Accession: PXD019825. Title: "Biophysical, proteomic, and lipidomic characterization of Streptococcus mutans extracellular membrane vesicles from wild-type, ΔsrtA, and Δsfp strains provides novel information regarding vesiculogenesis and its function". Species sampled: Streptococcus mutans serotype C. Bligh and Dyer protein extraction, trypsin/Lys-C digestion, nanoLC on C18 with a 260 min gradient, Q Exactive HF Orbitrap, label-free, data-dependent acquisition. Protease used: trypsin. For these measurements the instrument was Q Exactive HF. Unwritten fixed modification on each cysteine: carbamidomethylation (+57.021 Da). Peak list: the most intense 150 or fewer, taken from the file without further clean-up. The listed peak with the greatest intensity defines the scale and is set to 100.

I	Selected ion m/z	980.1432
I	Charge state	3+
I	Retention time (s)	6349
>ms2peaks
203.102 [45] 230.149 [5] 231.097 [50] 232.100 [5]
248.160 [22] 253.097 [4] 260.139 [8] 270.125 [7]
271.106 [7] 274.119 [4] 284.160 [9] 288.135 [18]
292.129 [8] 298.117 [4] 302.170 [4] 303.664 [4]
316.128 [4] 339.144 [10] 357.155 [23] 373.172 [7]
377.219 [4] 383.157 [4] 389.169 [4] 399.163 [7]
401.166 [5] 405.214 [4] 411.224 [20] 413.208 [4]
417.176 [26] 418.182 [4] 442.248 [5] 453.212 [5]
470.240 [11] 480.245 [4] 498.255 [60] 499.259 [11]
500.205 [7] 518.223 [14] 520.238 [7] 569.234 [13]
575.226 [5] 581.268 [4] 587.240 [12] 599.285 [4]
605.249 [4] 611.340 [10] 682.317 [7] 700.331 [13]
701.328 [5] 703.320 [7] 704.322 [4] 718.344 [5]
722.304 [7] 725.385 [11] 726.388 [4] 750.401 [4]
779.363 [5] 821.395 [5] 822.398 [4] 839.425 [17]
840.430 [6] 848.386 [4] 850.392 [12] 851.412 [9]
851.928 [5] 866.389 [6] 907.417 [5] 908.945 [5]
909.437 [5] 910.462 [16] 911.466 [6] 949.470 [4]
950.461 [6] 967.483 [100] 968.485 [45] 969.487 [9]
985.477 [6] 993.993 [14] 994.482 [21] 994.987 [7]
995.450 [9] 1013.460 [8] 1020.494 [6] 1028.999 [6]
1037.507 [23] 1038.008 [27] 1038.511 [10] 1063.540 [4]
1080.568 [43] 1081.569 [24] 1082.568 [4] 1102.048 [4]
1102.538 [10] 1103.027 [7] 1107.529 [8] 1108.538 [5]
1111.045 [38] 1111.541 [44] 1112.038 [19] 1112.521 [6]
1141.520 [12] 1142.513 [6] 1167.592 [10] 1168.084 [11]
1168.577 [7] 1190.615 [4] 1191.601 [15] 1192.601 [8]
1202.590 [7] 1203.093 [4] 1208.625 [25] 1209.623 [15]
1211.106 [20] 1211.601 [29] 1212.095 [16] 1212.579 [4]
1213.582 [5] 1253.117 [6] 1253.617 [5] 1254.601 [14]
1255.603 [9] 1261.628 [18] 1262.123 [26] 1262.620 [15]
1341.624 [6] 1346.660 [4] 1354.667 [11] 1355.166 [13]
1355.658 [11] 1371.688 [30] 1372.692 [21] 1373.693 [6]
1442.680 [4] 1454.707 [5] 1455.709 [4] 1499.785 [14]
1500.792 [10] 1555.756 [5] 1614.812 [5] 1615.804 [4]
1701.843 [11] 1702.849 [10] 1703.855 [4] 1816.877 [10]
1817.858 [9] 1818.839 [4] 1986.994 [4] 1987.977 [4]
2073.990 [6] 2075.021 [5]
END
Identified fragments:
m/z 248.160: y2 +TK
m/z 411.224: y3 +Y
m/z 498.255: y4 +S
m/z 611.340: y5 +I
m/z 725.385: y6 +N
m/z 839.425: y7 +N
m/z 910.462: y8 +A
m/z 967.483: y9 +G
m/z 1080.568: y10 +I
m/z 1208.625: y11 +Q
m/z 1371.688: y12 +Y
m/z 1499.785: y13 +K
m/z 750.401: y13(2+)
m/z 1614.812: y14 +D
m/z 1701.843: y15 +S
m/z 1816.877: y16 +D
m/z 908.945: y16(2+)
m/z 1986.994: y18 +GL
m/z 993.993: y18(2+)
m/z 2073.990: y19 +S
m/z 1037.507: y19(2+)
m/z 1111.045: y20(2+) +F
m/z 1167.592: y21(2+) +I
m/z 1211.106: y22(2+) +S
m/z 1261.628: y23(2+) +T
m/z 1354.667: y24(2+) +W
m/z 231.097: b2 +TE
m/z 417.176: b3 +W
m/z 518.223: b4 +T
m/z 718.344: b6 +SI
m/z 1107.529: b20(2+)
m/z 230.149: y2-H2O
m/z 480.245: y4-H2O
m/z 949.470: y9-H2O
m/z 950.461: y9-NH3
m/z 1063.540: y10-NH3
m/z 1190.615: y11-H2O
m/z 1191.601: y11-NH3
m/z 985.477: y18-NH3(2+)
m/z 1028.999: y19-NH3(2+)
m/z 1102.048: y20-H2O(2+)
m/z 1102.538: y20-NH3(2+)
m/z 1202.590: y22-NH3(2+)
m/z 1253.117: y23-NH3(2+)
m/z 399.163: b3-H2O
m/z 587.240: b5-H2O
m/z 700.331: b6-H2O
m/z 1212.579: b22-NH3(2+)
m/z 203.102: a2
m/z 260.139: WT-CO internal
m/z 270.125: WT-H2O internal
m/z 284.160: TSI-H2O internal
m/z 288.135: WT internal
m/z 292.129: YQ internal
m/z 298.117: EW-H2O internal
m/z 302.170: TSI internal
m/z 316.128: EW internal
m/z 357.155: GANN internal
m/z 373.172: SGLD internal
m/z 405.214: YQI internal
m/z 232.100: b2 13C
m/z 418.182: b3 13C
m/z 499.259: y4 13C
m/z 701.328: b6-H2O 13C
m/z 726.388: y6 13C
m/z 840.430: y7 13C
m/z 911.466: y8 13C
m/z 968.485: y9 13C
m/z 969.487: y9 13C2
m/z 1038.008: y19(2+) 13C
m/z 1038.511: y19(2+) 13C2
m/z 1081.569: y10 13C
m/z 1082.568: y10 13C2
m/z 1111.541: y20(2+) 13C
m/z 1112.038: y20(2+) 13C2
m/z 1168.084: y21(2+) 13C
m/z 1168.577: y21(2+) 13C2
m/z 1192.601: y11-NH3 13C
m/z 1203.093: y22-NH3(2+) 13C
m/z 1209.623: y11 13C
m/z 1211.601: y22(2+) 13C
m/z 1212.095: y22(2+) 13C2
m/z 1253.617: y23-NH3(2+) 13C
m/z 1262.123: y23(2+) 13C
m/z 1262.620: y23(2+) 13C2
m/z 1355.166: y24(2+) 13C
m/z 1355.658: y24(2+) 13C2
m/z 1372.692: y12 13C
m/z 1373.693: y12 13C2
m/z 1500.792: y13 13C
m/z 1615.804: y14 13C
m/z 1702.849: y15 13C
m/z 1703.855: y15 13C2
Proposed sequence: TEWTSIFSGLDSDKYQIGANNISYTK, probability 0.99
Modifications: none | Molecular formula: C131H196N32O45 | Precursor error: +1.5 ppm | Backbone bonds with an ion: 22 of 25 | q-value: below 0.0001 | Stretches of unproven order: T1-E2, G9-L10, T25-K26